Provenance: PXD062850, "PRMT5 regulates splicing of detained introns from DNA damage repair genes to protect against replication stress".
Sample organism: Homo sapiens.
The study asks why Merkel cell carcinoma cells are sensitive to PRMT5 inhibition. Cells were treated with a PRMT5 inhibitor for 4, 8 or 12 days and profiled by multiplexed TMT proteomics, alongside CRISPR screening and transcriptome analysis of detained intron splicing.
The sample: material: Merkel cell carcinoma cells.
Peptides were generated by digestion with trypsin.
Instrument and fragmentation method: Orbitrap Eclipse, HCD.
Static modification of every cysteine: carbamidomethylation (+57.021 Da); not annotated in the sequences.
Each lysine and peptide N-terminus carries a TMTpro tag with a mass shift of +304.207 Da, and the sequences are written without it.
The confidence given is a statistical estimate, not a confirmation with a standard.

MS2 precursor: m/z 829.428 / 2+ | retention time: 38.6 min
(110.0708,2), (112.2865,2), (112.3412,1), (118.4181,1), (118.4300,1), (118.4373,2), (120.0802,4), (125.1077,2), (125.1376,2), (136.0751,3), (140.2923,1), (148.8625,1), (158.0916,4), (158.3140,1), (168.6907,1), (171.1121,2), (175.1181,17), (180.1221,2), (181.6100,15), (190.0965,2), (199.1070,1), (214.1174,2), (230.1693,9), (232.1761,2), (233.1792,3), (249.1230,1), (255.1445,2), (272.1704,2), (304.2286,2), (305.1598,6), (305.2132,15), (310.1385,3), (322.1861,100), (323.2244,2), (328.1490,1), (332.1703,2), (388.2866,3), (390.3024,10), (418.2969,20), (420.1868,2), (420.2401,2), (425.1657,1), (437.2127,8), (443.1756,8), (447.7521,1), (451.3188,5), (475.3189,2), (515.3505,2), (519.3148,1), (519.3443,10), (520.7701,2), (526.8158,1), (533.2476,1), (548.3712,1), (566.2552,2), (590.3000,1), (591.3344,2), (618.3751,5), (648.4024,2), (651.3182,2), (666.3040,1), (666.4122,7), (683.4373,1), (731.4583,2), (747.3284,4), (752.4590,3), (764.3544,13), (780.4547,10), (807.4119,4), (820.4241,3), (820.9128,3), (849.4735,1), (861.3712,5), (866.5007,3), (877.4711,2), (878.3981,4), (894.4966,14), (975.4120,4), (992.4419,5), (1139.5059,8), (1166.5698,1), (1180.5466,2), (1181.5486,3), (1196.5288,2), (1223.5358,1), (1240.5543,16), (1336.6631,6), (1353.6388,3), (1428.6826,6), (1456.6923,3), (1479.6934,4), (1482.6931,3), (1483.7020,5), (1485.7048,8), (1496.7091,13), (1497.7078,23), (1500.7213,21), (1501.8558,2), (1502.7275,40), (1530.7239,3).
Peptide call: LTFNNPTEDFR (99%)
Mods: only the fixed ones; Chemical formula: C68[13C]7H113N17[15N]2O23; Intensity explained: 56%; Cleavages seen: 9 of 10
Peak assignments: 120.08 (imm F), 158.09 (y1-NH3), 171.11 (int. PT-CO), 175.12 (y1), 199.11 (int. PT), 249.12 (int. TF), 305.16 (y2-NH3), 305.21 (intact tag), 310.14 (int. PTE-H2O), 322.19 (y2), 328.15 (int. PTE), 390.30 (a1), 418.30 (b1), 420.19 (y3-NH3), 437.21 (y3), 443.18 (int. PTED), 519.34 (b2), 566.26 (y4), 648.40 (b3-H2O), 666.41 (b3), 747.33 (y6-NH3), 752.46 (a4), 764.35 (y6), 780.45 (b4), 820.42 (precursor-H2O^2+), 820.91 (precursor-NH3^2+), 861.37 (y7-NH3), 866.50 (a5), 877.47 (b5-NH3), 878.40 (y7), 894.50 (b5), 975.41 (y8-NH3), 992.44 (y8), 1139.51 (y9), 1223.54 (y10-NH3), 1240.55 (y10), 1336.66 (b9)